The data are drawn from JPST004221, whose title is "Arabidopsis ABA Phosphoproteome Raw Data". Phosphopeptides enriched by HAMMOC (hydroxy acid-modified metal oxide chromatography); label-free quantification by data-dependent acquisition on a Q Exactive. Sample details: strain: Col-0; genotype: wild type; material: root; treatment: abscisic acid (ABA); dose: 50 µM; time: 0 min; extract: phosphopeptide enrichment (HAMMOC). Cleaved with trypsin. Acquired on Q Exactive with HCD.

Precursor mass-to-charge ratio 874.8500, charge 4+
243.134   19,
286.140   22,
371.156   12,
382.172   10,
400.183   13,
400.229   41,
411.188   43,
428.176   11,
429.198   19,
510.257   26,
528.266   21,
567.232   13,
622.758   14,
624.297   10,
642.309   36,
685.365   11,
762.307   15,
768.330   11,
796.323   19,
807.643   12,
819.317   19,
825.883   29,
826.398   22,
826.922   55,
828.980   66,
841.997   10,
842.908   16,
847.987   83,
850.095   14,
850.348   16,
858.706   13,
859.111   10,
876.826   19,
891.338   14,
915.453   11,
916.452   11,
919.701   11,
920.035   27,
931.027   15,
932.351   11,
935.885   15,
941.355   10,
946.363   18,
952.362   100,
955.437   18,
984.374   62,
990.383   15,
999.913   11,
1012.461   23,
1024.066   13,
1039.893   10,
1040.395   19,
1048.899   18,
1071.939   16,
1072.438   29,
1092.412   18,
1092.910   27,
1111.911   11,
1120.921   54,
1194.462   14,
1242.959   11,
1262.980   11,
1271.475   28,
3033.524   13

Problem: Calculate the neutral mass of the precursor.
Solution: With 1.00728 as the proton mass, (m/z − 1.00728) × 4 = 3495.371 Da.

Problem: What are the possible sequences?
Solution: EIGEVNPSEGPM[Oxidation]GSESQDDYDNYERDS[Phospho]PQR
Estimated confidence: 98%
Other contenders: none

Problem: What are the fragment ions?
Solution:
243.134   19 b2,
286.140   22 int(GEV),
371.156   12 int(PSEG),
382.172   10 n/a,
400.183   13 int(GEVN),
400.229   41 y3,
411.188   43 b4-H2O,
428.176   11 int(NPSE),
429.198   19 b4,
510.257   26 b5-H2O,
528.266   21 b5,
567.232   13 y4,
622.758   14 y9^2,
624.297   10 b6-H2O,
642.309   36 b6,
685.365   11 n/a,
762.307   15 n/a,
768.330   11 n/a,
796.323   19 n/a,
807.643   12 n/a,
819.317   19 y12^2,
825.883   29 n/a,
826.398   22 b8,
826.922   55 n/a,
828.980   66 y20^3,
841.997   10 n/a,
842.908   16 n/a,
847.987   83 y21^3,
850.095   14 n/a,
850.348   16 p-H3PO4^4,
858.706   13 n/a,
859.111   10 n/a,
876.826   19 y13^2,
891.338   14 n/a,
915.453   11 n/a,
916.452   11 n/a,
919.701   11 n/a,
920.035   27 n/a,
931.027   15 n/a,
932.351   11 y14-NH3^2,
935.885   15 n/a,
941.355   10 n/a,
946.363   18 n/a,
952.362   100 y24^3,
955.437   18 b9,
984.374   62 y15^2,
990.383   15 y25^3,
999.913   11 y16-H3PO4^2,
1012.461   23 b10,
1024.066   13 n/a,
1039.893   10 y16-H2O^2,
1040.395   19 y16-NH3^2,
1048.899   18 y16^2,
1071.939   16 y18-H3PO4^2,
1072.438   29 y18-H3PO4^2+i,
1092.412   18 y17^2,
1092.910   27 y17^2+i,
1111.911   11 y18-H2O^2,
1120.921   54 y18^2,
1194.462   14 n/a,
1242.959   11 y20^2,
1262.980   11 n/a,
1271.475   28 y21^2,
3033.524   13 n/a

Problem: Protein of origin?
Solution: SUPPRESSOR-OF-WHITE-APRICOT/SURP RNA-binding domain containing protein 1 (SWAP1, O49570), residues 546 to 575.

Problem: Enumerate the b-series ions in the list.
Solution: b2, b4, b5, b6, b8, b9 and b10.

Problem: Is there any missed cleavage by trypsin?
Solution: Yes; the enzyme missed 1, after R25.

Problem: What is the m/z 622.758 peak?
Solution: The ion observed at m/z 622.758 is y9^2. It represents the last 9 residues (NYERDSPQR), charge 2+.